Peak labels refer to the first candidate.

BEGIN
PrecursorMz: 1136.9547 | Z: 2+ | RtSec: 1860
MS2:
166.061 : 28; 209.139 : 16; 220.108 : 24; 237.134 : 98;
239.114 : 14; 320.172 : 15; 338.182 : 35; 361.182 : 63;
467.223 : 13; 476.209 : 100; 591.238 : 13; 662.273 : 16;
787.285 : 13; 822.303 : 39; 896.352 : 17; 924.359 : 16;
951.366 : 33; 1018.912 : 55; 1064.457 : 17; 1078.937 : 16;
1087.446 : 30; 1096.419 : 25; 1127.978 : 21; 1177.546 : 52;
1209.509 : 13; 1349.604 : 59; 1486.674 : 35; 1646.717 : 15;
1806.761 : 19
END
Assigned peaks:
476.21,y4+
237.13,b2+
361.18,y3+
822.30,y7+
338.18,b3+
209.14,a2+
662.27,y6+
320.17,b3-H2O+
239.11,HT internal
591.24,y5+
467.22,b4+
787.29,b6+
Likeliest peptide: VHTEC(cam)C(cam)HGDLLEC(cam)ADDRAD 99%
Modifications: carbamidomethylation on C5, carbamidomethylation on C6 and carbamidomethylation on C13
Elemental formula: C88H137N29O36S3
Source protein: Albumin (ALB, P02768)
Position in protein: 265-283
Organism: Homo sapiens
Precursor neutral mass: 2271.895 Da
Order not shown by the fragments: V1-H2, H7-E12, R17-D19

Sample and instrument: Organism: Homo sapiens. The sample: clinical group: histologically normal; time: fetal; material: gut; extract: basic reversed-phase peptide fractionation; method: basic reversed-phase fractionation, LTQ Orbitrap Elite; fraction: 24. Frag. method: HCD.